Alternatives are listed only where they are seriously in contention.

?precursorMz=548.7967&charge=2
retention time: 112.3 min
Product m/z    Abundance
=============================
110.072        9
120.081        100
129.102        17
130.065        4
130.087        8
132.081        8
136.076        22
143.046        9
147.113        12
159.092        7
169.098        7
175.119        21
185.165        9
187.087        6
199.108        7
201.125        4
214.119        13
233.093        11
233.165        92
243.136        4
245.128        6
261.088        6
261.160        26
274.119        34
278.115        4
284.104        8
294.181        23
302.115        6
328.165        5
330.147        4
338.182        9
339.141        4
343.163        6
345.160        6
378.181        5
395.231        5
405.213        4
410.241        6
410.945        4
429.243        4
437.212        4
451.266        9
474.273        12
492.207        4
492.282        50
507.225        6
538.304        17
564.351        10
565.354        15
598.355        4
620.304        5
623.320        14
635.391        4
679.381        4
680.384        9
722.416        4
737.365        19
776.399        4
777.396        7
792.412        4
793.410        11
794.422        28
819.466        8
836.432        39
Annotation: Imm-F (120.081), y1-H2O (129.102), y1-NH3 (130.087), y1 (147.113), internal-PT (199.108), internal-VN (214.119), a2 (233.165), b2 (261.160), y2 (294.181), internal-MPT (330.147), internal-VNM (345.160), y3 (395.231), b4 (474.273), y4 (492.282), y5 (623.320), y6 (737.365), y7 (836.432)
Top hit: FIVNMPTFK (99%)
Modified residues: none | Molecular formula: C53H81N11O12S | Calculated monoisotopic mass: 1095.5787 Da | Precursor mass error: +0.1 ppm | Backbone bonds with an ion: 7 of 8 | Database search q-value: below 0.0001 | Protein match: Proteasome subunit beta (DPMN_022449, A0A9D4NQJ9) | Observed mass: 1095.579 Da | Order not shown by the fragments: F1-I2

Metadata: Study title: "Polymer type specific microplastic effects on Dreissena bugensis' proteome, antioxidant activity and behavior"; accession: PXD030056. The sample was sourced from Dreissena rostriformis bugensis. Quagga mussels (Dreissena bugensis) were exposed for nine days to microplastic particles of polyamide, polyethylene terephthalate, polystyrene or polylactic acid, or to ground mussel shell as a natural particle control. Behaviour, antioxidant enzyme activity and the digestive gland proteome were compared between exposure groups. Digestive gland lysed in urea/thiourea/CHAPS buffer, sonicated, reduced, alkylated and trypsin-digested in solution; nano-LC on PepMap C18 (50 cm) with 170 min gradient; Q Exactive HF-X data-dependent acquisition, top 15. Sample details: material: digestive gland. The protease used was trypsin. Spectra from Q Exactive HF-X.